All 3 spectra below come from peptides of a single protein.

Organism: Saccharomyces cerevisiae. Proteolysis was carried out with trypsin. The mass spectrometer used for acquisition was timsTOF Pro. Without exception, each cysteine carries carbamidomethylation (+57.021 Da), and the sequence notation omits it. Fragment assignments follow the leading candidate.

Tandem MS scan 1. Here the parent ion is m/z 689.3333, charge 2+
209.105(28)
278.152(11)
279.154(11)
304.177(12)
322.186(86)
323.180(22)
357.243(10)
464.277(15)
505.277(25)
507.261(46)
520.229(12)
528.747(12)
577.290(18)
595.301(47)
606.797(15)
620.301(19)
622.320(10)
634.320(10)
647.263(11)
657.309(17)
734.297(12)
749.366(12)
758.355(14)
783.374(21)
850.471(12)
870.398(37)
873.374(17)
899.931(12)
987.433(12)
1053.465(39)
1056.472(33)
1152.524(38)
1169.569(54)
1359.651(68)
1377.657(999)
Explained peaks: 209.105 b2; 278.152 y2; 304.177 b3-H2O; 322.186 b3; 505.277 y4; 520.229 y8-NH3++; 528.747 y8++; 577.290 b5-H2O; 595.301 b5; 620.301 y5; 758.355 b6; 783.374 y6; 870.398 y7; 873.374 b7; 987.433 b8; 1056.472 y8; 1152.524 y9-NH3; 1169.569 y9; 1377.657 p
Call: HALWSYDNLMK, probability 0.99

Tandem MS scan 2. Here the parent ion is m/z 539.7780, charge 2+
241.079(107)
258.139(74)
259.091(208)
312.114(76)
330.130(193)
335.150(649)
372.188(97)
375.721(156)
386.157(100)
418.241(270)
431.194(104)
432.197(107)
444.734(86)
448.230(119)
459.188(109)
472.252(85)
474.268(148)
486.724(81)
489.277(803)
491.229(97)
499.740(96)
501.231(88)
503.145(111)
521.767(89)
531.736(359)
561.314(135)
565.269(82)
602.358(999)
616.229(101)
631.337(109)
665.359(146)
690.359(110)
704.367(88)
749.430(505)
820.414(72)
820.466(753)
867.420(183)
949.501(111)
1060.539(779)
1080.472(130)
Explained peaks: 241.079 b2-H2O; 259.091 b2; 312.114 b3-H2O; 330.130 b3; 418.241 y3; 459.188 b4-H2O; 472.252 y4-NH3; 489.277 y4; 602.358 y5; 749.430 y6; 820.466 y7; 949.501 y8
Call: EEAFLADRK, probability 0.99

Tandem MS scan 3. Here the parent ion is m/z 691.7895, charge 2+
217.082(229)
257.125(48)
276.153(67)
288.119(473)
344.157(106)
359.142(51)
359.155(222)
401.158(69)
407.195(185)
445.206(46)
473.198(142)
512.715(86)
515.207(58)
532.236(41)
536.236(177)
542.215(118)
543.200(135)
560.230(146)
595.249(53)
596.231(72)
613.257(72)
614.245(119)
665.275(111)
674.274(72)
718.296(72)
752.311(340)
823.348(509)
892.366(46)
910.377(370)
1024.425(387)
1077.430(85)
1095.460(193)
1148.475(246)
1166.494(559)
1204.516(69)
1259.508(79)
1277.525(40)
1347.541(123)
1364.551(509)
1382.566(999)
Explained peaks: 217.082 b2; 257.125 int(AAN); 276.153 y2; 288.119 b3; 344.157 int(AANS); 359.155 b4; 407.195 y3; 445.206 a5; 473.198 b5; 512.715 y9++; 532.236 a6; 536.236 y4; 542.215 b6-H2O; 543.200 b6-NH3; 560.230 b6; 613.257 b7-H2O; 614.245 b7-NH3; 665.275 y5; 718.296 b8; 752.311 y6; 823.348 y7; 892.366 y8-H2O; 910.377 y8; 1024.425 y9; 1095.460 y10; 1148.475 y11-H2O; 1166.494 y11; 1277.525 y12-H2O; 1382.566 p
Call: SEAANSASEEMEK, probability 0.99

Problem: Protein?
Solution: Cell morphogenesis protein PAG1 (TAO3, P40468).